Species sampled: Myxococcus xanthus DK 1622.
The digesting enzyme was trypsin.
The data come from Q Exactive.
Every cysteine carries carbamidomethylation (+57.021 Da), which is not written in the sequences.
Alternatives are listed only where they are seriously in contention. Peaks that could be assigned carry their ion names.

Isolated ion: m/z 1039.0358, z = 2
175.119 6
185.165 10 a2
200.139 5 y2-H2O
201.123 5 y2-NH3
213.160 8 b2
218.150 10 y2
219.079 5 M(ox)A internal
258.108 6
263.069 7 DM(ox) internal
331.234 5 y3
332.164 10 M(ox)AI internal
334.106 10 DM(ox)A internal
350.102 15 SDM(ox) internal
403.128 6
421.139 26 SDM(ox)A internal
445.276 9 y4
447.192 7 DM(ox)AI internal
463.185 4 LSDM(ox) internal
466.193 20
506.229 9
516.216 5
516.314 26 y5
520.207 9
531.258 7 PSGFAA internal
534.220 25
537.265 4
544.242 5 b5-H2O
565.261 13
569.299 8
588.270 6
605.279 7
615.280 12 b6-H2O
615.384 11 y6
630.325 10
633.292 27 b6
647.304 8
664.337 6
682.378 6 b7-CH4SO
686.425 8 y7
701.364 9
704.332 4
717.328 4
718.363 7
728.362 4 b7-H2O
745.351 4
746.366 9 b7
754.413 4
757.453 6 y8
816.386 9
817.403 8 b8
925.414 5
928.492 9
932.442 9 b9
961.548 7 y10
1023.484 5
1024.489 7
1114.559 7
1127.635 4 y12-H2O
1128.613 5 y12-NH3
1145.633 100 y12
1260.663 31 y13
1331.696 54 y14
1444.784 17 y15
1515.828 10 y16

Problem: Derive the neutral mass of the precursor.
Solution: 2076.057 Da, the result of (m/z minus 1.00728) times 2.

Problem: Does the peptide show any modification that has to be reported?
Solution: Yes, specifically oxidation on M5.

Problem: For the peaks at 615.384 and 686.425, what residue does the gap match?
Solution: A gap of 71.041 fits alanine (A), residue mass 71.037.

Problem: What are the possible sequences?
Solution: {"VLSDM(ox)AIADPSGFAAVANIAK": "secure"}